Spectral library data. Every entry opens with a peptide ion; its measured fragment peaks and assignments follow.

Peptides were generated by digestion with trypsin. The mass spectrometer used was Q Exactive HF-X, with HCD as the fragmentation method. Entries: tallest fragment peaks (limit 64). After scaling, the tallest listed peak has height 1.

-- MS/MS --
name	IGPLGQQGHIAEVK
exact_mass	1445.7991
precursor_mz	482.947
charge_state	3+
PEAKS
• 1066.581(0.159) <y10>
• 862.387(0.097)
• 861.391(0.094)
• 853.401(0.124)
• 851.416(1.000)
• 850.412(0.135)
• 821.398(0.097)
• 753.457(0.286)
• 750.364(0.919)
• 749.358(0.294)
• 740.304(0.628)
• 738.351(0.540)
• 737.353(0.108)
• 733.338(0.187)
• 673.862(0.090)
• 667.375(0.256) <y13++>
• 653.276(0.117)
• 638.859(0.132) <y12++>
• 636.319(0.284)
• 635.315(0.107)
• 607.326(0.174)
• 590.336(0.280) <y11++>
• 559.353(0.102) <y5>
• 533.792(0.400) <y10++>
• 522.230(0.179)
• 516.276(0.172)
• 446.268(0.160) <y4>
• 428.293(0.254)
• 426.246(0.297) <y12+++>
• 393.185(0.183)
• 329.187(0.097)
• 311.174(0.108)
• 300.946(0.104)
• 278.157(0.556)
• 268.170(0.151) <b3>
• 246.185(0.441) <y2>
• 228.138(0.179)
• 227.178(0.098)
• 216.101(0.105)
• 215.142(0.403)
• 211.146(0.098)
• 200.142(0.163)
• 199.183(0.589)
• 197.132(0.145)
• 187.147(0.833)
• 186.090(0.095)
• 185.167(0.204)
• 183.152(0.350)
• 171.115(0.303) <b2>
• 169.136(0.167)
• 169.099(0.116)
• 155.083(0.251)
• 152.109(0.187)
• 147.115(0.678) <y1>
• 143.119(0.379) <a2>
• 142.125(0.358)
• 136.077(0.130)
• 130.088(0.349) <y1-NH3>
• 129.104(0.673) <y1-H2O>
• 127.089(0.193)
• 125.109(0.097)
• 120.083(0.173)
• 110.073(0.098) <immonium H>
• 104.055(0.097)
ID confidence: 0.90
Could also be: IGPLGQQGHLAEVK [0.10]

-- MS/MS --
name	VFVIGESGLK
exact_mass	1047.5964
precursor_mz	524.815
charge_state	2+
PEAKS
• 949.550(0.076) <y9>
• 864.469(0.069)
• 832.446(0.796)
• 802.478(0.393) <y8>
• 751.383(0.087)
• 731.397(0.544)
• 725.383(0.153)
• 708.359(0.065)
• 703.408(0.323) <y7>
• 678.424(0.065)
• 597.323(0.225)
• 590.322(0.266) <y6>
• 584.328(0.584)
• 565.353(0.320)
• 515.794(0.060)
• 450.252(0.130)
• 442.232(0.069)
• 421.261(0.272)
• 419.246(0.076)
• 407.721(0.188)
• 404.252(0.073) <y4>
• 397.260(0.050)
• 371.161(0.158)
• 354.191(0.086)
• 346.218(0.092) <b3>
• 311.143(0.055)
• 309.186(0.113)
• 306.160(0.105)
• 303.182(0.077)
• 301.099(0.057)
• 295.148(0.165)
• 283.180(0.061)
• 274.191(0.059)
• 267.153(0.258) <y5++>
• 260.201(0.064) <y2>
• 249.126(0.052)
• 247.147(0.469) <b2>
• 247.079(0.052)
• 231.116(0.097)
• 229.121(0.056)
• 228.101(0.172)
• 221.132(0.072)
• 219.152(0.569) <a2>
• 219.083(0.207)
• 218.062(0.231)
• 210.090(0.061)
• 203.121(0.079)
• 201.126(0.068)
• 201.036(0.175)
• 190.067(0.116)
• 185.167(0.094)
• 185.131(0.096)
• 175.122(0.229)
• 171.079(0.141)
• 157.136(0.135)
• 155.083(0.049)
• 147.115(0.113) <y1>
• 143.120(0.072)
• 136.078(0.129)
• 130.088(0.061) <y1-NH3>
• 129.104(0.107) <y1-H2O>
• 120.083(1.000) <immonium F>
• 110.073(0.091)
• 101.073(0.196)
ID confidence: 0.99

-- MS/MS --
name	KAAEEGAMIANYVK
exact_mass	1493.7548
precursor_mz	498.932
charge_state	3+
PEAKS
• 900.544(0.088)
• 883.452(0.062) <b9-H2O>
• 838.461(0.053) <y7>
• 825.430(0.046)
• 812.416(0.090)
• 788.371(0.155) <b8>
• 787.456(1.000)
• 773.381(0.040)
• 770.359(0.024) <b8-H2O>
• 769.449(0.058)
• 754.390(0.036)
• 707.418(0.187) <y6>
• 698.371(0.033)
• 688.387(0.428)
• 670.374(0.029)
• 659.349(0.032)
• 657.329(0.247) <b7>
• 641.319(0.052)
• 639.316(0.042) <b7-H2O>
• 629.333(0.024) <a7>
• 599.301(0.104)
• 594.333(0.330) <y5>
• 586.291(0.103) <b6>
• 584.327(0.123)
• 568.275(0.024) <b6-H2O>
• 556.332(0.051)
• 541.317(0.174)
• 523.297(0.079) <y4>
• 485.259(0.051)
• 471.241(0.061)
• 462.243(0.026) <IANY internal>
• 458.194(0.025)
• 454.284(0.063)
• 452.230(0.028)
• 450.774(0.057)
• 448.226(0.030) <ANYV internal>
• 443.246(0.023)
• 409.251(0.045) <y3>
• 394.232(0.109)
• 372.172(0.042)
• 349.155(0.100) <ANY internal>
• 338.187(0.031)
• 317.223(0.054)
• 312.233(0.053)
• 299.175(0.066)
• 246.185(0.059) <y2>
• 226.122(0.028)
• 219.152(0.042)
• 217.140(0.066)
• 213.163(0.529)
• 204.137(0.033)
• 186.126(0.030)
• 186.090(0.063)
• 185.167(0.946)
• 185.131(0.073)
• 173.094(0.033)
• 157.136(0.083)
• 155.083(0.029)
• 147.115(0.071) <y1>
• 145.099(0.041)
• 136.077(0.034) <immonium Y>
• 130.088(0.041) <y1-NH3>
• 129.104(0.061) <y1-H2O>
• 104.055(0.190) <immonium M>
ID confidence: 0.99

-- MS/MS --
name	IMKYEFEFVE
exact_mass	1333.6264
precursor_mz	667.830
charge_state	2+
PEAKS
• 1112.630(0.076)
• 1088.527(0.259) <b8>
• 1084.474(0.102)
• 1013.574(0.066)
• 987.407(0.071)
• 975.440(0.064)
• 965.553(0.201)
• 964.552(0.152)
• 963.550(0.075)
• 941.459(0.257) <b7>
• 918.430(0.092)
• 844.394(0.172)
• 812.413(0.086) <b6>
• 768.428(0.062)
• 719.359(0.087)
• 697.329(0.113)
• 676.295(0.061)
• 665.344(0.070) <b5>
• 651.301(0.358)
• 650.313(0.130)
• 634.276(0.072)
• 633.289(0.071)
• 624.300(0.160)
• 542.741(0.104)
• 520.252(0.076)
• 482.782(0.056)
• 476.200(0.057)
• 424.190(0.080) <FEF internal>
• 406.215(0.195)
• 347.143(0.180)
• 329.131(0.065)
• 322.192(0.087)
• 305.165(0.165)
• 304.170(0.059)
• 293.116(0.064)
• 277.122(0.152)
• 270.160(0.752)
• 249.127(0.119)
• 247.129(0.388) <y2>
• 246.094(0.116)
• 245.135(0.071) <b2>
• 244.096(0.148)
• 243.137(0.058)
• 235.110(0.069)
• 226.085(0.067)
• 219.152(0.174)
• 217.140(0.252) <a2>
• 216.101(0.121)
• 207.115(0.089)
• 201.126(0.087)
• 197.131(0.064)
• 175.121(0.473)
• 169.136(0.226)
• 158.094(0.077)
• 148.062(0.637) <y1>
• 147.115(0.093)
• 136.078(0.368) <immonium Y>
• 133.088(0.059)
• 130.052(0.146) <y1-H2O>
• 129.104(0.395)
• 120.083(1.000) <immonium F>
• 110.073(0.090)
• 104.055(0.072) <immonium M>
• 102.057(0.230) <immonium E>
ID confidence: 0.99